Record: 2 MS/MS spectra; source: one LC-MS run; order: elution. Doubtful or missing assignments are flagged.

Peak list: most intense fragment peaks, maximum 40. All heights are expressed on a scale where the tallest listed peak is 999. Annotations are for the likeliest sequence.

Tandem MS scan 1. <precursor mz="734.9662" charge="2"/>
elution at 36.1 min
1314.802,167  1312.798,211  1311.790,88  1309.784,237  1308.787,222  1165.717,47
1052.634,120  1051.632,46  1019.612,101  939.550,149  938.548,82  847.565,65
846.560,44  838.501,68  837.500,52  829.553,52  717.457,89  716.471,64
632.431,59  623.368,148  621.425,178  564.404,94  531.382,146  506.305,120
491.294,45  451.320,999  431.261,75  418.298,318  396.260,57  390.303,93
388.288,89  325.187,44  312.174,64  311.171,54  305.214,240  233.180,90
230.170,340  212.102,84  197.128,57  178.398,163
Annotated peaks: 451.320 -> y1, 623.368 -> y3, 837.500 -> y5, 938.548 -> y6, 1051.632 -> y7, 418.298 -> b1, 531.382 -> b2, 632.431 -> b3, 846.560 -> b5, 390.303 -> a1, 305.214 -> tag ion
Proposed peptide: [+304.2071]-LITTIGDK[+304.2071]
Estimated confidence: likely

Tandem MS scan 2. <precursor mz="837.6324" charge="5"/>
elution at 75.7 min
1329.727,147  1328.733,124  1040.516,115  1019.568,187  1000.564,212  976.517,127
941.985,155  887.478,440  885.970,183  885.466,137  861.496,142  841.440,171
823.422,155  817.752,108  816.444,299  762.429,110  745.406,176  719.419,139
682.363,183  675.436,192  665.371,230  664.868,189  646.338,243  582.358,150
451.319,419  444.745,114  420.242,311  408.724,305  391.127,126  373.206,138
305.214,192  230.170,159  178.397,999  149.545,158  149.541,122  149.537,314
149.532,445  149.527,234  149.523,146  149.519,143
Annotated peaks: 451.319 -> y1, 582.358 -> y2, 719.419 -> y3, 976.517 -> y5, 1328.733 -> y9, 664.868 -> y9++, 885.466 -> y13++, 420.242 -> b1, 646.338 -> b3, 745.406 -> b4, 816.444 -> b5, 887.478 -> b6, 1000.564 -> b7, 841.440 -> y12-NH3++, 391.127 -> M[+15.9949]QD internal, 305.214 -> tag ion, 665.371 -> y9++ isotope, 885.970 -> y13++ isotope, 1329.727 -> y9 isotope
Proposed peptide: [+304.2071]-DPEVAAIM[+15.9949]QDPVMQSILQQAQQNPAALQEHMK[+304.2071]
Estimated confidence: possible
Not ruled out: [+304.2071]-DPEVAAIMQDPVM[+15.9949]QSILQQAQQNPAALQEHMK[+304.2071] [possible]
Organism: Saccharomyces cerevisiae

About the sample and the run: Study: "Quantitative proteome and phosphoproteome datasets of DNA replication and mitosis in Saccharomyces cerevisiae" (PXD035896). Sample source (organism): Saccharomyces cerevisiae. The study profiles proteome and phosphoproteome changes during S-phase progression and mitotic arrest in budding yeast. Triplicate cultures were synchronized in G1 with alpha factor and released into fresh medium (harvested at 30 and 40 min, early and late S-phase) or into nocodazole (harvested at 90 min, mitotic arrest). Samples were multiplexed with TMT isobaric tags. The sample: strain: W303; material: cells; genotype: wild type; medium: YEPD (yeast extract, peptone, glucose); method: TMT isobaric labelling. Peptides were produced with trypsin as the protease. Fragmented using HCD.